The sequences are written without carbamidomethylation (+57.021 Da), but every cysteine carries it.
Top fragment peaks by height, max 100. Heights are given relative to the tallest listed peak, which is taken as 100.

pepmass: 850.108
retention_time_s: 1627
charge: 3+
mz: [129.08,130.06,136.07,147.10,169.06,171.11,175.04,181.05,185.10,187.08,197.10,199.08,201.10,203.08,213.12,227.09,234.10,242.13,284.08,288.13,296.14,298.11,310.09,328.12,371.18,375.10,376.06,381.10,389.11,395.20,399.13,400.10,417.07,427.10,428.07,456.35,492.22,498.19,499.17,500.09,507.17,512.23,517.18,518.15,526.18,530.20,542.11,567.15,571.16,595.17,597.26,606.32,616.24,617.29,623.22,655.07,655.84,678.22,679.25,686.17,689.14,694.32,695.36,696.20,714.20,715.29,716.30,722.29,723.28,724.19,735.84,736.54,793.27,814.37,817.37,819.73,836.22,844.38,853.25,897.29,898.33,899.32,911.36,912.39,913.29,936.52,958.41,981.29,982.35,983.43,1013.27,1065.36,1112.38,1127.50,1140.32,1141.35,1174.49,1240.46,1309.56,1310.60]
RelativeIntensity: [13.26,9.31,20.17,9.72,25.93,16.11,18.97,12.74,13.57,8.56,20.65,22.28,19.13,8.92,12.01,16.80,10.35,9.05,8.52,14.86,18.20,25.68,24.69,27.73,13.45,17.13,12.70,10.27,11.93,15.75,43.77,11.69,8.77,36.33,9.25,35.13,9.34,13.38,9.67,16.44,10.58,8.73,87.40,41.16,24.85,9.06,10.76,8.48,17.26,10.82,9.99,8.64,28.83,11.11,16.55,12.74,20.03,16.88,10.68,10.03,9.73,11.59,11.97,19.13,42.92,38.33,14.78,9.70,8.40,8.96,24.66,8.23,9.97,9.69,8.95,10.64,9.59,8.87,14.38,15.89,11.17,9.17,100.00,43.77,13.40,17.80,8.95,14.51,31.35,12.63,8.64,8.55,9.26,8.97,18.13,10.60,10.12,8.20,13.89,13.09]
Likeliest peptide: TTADEPVPEAEVPTEAPVVVPSVSK, very strong
Monoisotopic mass: 2547.2956 Da; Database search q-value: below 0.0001; Neutral mass: 2547.302 Da; Order taken from the database: A3-D4, E5-V7, P8-E11, P13-E15, P21-V23
Peak identities:
mz,ion
147.10,y1
175.04,a2
203.08,b2
234.10,y2
389.11,b4
456.35,y9^2+
517.18,y5
616.24,y6
617.29,y6 M+1
714.20,b7
715.29,y7
716.30,y7 M+1
793.27,b8-H2O
814.37,y8
911.36,y9
912.39,y9 M+1
982.35,y10
983.43,y10 M+1
1112.38,a11
1140.32,b11
1141.35,b11 M+1
1309.56,y13
1310.60,y13 M+1

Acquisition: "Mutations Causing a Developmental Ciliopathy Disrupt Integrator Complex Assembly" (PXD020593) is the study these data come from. Organisms in this study: Drosophila melanogaster and Homo sapiens. Sample details: strain: S2. Digestion protease: trypsin. Note that the instrument was Orbitrap Fusion. The fragment scans are low resolution (about ±0.5 m/z).